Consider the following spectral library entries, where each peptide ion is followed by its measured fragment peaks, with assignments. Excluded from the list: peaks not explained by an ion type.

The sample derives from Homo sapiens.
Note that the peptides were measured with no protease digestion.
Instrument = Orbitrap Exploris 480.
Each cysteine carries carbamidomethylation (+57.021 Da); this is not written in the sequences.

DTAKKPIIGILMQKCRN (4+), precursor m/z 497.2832
101.07 13 imm Q
104.05 24 imm M
189.09 64 a2
199.07 18 b2-H2O
200.14 13 int AK
217.08 34 b2
270.11 11 b3-H2O
284.20 14 int IIG
368.73 11 b7-H2O^2
418.70 14 y6^2
449.20 34 y3
468.52 14 y16^4
468.77 28 y16^4 isotope
469.02 32 y16^4 2nd isotope
475.24 25 y7^2
492.78 20 precursor-H2O^4
493.03 62 precursor-NH3^4
493.28 54 precursor-NH3^4 isotope
531.78 13 y8^2
551.78 23 y9-NH3^2
560.29 100 y9^2
567.35 10 b11-NH3^2
577.29 32 y4
590.69 26 y15^3
608.33 10 y10-NH3^2
616.84 77 y10^2
673.39 11 y11^2
705.35 30 y5
721.90 32 y12^2
754.45 12 b7
836.39 22 y6
949.47 16 y7
Certainty: 0.99

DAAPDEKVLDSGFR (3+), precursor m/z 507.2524
102.06 4 imm E
120.08 7 imm F
159.08 64 a2
175.12 3 y1
185.09 5 int PD-CO
187.07 92 b2
213.09 17 int PD
240.14 7 int AAP
258.11 18 b3
342.13 10 int PDE
379.21 4 y3
421.55 58 y11^3
445.23 7 y12^3
461.26 4 y8^2
466.24 27 y4
470.23 10 int PDEK
472.24 3 int DEKV
516.78 6 y9-H2O^2
525.78 14 y9^2
569.29 10 int PDEKV
581.27 26 y5
583.30 18 y10^2
622.82 5 y11-H2O^2
631.82 100 y11^2
658.34 3 y12-H2O^2
667.34 32 y12^2
682.38 4 int PDEKVL
694.35 40 y6
793.42 30 y7
826.40 4 b8
921.52 9 y8
1050.56 7 y9
1165.59 6 y10
Certainty: 0.99